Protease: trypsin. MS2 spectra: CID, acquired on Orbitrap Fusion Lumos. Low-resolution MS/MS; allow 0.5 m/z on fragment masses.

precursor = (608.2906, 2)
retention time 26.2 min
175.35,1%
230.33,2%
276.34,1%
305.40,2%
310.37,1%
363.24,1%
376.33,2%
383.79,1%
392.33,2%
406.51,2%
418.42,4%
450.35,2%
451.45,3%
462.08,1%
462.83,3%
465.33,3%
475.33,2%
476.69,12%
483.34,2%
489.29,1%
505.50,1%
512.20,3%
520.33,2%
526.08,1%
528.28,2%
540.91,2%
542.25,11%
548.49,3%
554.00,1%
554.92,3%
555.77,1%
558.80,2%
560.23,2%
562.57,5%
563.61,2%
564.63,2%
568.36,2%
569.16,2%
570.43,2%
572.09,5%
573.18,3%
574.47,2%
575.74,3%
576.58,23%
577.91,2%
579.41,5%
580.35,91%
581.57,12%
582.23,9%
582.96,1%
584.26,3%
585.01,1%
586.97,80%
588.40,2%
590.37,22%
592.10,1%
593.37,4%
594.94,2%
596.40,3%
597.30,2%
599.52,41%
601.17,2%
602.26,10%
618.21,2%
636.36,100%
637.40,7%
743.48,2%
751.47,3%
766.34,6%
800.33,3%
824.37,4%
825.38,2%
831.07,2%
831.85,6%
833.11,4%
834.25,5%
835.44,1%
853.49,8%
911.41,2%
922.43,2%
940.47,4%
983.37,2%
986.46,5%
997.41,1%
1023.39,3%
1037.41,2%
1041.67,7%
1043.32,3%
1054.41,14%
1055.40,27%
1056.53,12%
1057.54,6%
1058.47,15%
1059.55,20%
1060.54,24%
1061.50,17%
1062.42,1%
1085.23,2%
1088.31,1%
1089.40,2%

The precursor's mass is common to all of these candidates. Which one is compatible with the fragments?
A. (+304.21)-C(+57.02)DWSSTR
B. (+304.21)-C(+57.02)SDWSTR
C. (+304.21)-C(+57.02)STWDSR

A, namely (+304.21)-C(+57.02)DWSSTR. b and y ions matched: 13 for A, 9 for B and 6 for C.

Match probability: 99%
Peak assignments: 376.33 [y6²⁺] | 450.35 [y4] | 465.33 [b1] | 580.35 [b2] | 599.52 [precursor-H2O²⁺] | 636.36 [y5] | 637.40 [y5 iso1] | 751.47 [y6] | 766.34 [b3] | 853.49 [b4] | 940.47 [b5] | 1041.67 [b6]